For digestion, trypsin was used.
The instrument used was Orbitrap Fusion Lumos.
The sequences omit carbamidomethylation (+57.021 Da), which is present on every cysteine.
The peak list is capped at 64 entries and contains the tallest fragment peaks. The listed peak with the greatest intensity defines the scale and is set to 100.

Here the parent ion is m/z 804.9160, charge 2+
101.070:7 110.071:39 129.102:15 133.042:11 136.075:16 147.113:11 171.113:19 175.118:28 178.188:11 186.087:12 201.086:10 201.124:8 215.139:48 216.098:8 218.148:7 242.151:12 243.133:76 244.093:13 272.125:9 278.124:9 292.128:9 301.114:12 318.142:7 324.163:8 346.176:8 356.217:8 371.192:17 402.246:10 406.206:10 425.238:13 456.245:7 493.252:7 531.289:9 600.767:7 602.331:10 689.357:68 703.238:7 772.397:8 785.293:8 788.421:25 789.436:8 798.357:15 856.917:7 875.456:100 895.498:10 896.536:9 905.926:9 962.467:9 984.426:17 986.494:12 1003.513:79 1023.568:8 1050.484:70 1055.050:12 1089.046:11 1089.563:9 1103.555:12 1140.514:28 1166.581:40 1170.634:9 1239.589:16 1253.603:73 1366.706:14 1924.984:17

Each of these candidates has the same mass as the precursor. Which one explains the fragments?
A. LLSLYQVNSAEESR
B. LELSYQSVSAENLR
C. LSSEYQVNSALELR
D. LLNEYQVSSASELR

Answer B: LELSYQSVSAENLR. b and y ions with a match: 1 for A, 13 for B, 2 for C and 1 for D.

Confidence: 0.99
Matched peaks: 175.118 -> y1+; 402.246 -> y3+; 531.289 -> y4+; 602.331 -> y5+; 689.357 -> y6+; 788.421 -> y7+; 875.456 -> y8+; 1003.513 -> y9+; 1166.581 -> y10+; 1253.603 -> y11+; 1366.706 -> y12+; 243.133 -> b2+; 356.217 -> b3+; 986.494 -> y9-NH3+; 493.252 -> y9-H2O++; 425.238 -> b4-H2O+; 215.139 -> a2+; 201.086 -> internal-AE; 201.124 -> internal-LS; 216.098 -> internal-QS; 244.093 -> internal-EN; 292.128 -> internal-YQ; 101.070 -> immonium Q; 136.075 -> immonium Y